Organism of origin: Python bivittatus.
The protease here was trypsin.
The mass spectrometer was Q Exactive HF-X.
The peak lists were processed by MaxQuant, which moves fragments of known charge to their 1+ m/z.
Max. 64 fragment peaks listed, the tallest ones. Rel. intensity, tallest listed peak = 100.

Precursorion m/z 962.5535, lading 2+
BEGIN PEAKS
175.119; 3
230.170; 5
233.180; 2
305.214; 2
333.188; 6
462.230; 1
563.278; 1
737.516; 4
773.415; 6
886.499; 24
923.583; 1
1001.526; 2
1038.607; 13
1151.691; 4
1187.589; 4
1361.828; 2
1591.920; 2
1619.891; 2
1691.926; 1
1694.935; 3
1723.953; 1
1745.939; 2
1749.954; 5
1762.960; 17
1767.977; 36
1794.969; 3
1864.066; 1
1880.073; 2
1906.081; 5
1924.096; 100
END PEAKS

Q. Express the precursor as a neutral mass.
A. The value is 1923.092 Da, the product of (m/z − 1.00728) and 2.

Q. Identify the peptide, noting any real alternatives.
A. [+304.2071]-K[+304.2071]GEDLPLTETGR - almost certain, 99%

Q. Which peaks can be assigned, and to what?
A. 175.119 [y1], 305.214 [whole tag], 333.188 [y3], 462.230 [y4], 563.278 [y5], 737.516 [b1], 773.415 [y7], 886.499 [y8], 923.583 [b3], 1001.526 [y9], 1038.607 [b4], 1151.691 [b5], 1187.589 [y11], 1361.828 [b7], 1591.920 [b9], 1924.096 [precursor]

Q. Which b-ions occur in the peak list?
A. b1, b3, b4, b5, b7 and b9.

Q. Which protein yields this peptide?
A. Titin (TTN, A0A9F5I8Y1), residues 19311 to 19322.